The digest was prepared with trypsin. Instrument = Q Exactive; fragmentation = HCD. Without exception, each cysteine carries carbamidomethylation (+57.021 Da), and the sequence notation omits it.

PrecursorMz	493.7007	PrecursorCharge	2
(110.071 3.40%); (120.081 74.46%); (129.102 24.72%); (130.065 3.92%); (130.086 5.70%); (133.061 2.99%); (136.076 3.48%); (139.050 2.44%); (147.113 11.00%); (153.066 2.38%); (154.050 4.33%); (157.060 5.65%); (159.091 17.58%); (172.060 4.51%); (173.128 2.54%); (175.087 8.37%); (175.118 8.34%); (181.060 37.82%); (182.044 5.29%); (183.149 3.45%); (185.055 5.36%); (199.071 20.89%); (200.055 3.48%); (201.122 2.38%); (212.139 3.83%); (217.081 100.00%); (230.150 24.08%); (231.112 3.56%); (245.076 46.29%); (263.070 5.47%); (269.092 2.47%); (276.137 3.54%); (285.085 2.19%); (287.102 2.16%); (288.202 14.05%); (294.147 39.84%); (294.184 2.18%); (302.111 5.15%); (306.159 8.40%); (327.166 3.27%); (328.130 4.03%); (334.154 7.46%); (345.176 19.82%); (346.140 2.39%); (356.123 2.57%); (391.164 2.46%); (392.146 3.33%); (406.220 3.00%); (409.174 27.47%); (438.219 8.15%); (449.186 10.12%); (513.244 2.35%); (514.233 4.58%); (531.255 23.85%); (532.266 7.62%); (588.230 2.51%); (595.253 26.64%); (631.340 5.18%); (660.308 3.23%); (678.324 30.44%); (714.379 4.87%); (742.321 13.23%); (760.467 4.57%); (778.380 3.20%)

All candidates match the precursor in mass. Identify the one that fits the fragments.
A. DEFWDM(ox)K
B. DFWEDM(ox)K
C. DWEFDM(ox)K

A, namely DEFWDM(ox)K. Matches (b and y ions) = 7 for A, 4 for B and 4 for C.

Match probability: 99%
Explained peaks:
120.08,immonium F
129.10,y1-H2O
130.09,y1-NH3
147.11,y1
159.09,immonium W
217.08,a2
230.15,y2-CH4SO
245.08,b2
263.07,int. DM(ox)
276.14,y2-H2O
294.15,y2
302.11,int. WD
306.16,int. FW-CO
334.15,int. FW
345.18,y3-CH4SO
391.16,y3-H2O
392.15,b3
409.17,y3
531.26,y4-CH4SO
595.25,y4
678.32,y5-CH4SO
742.32,y5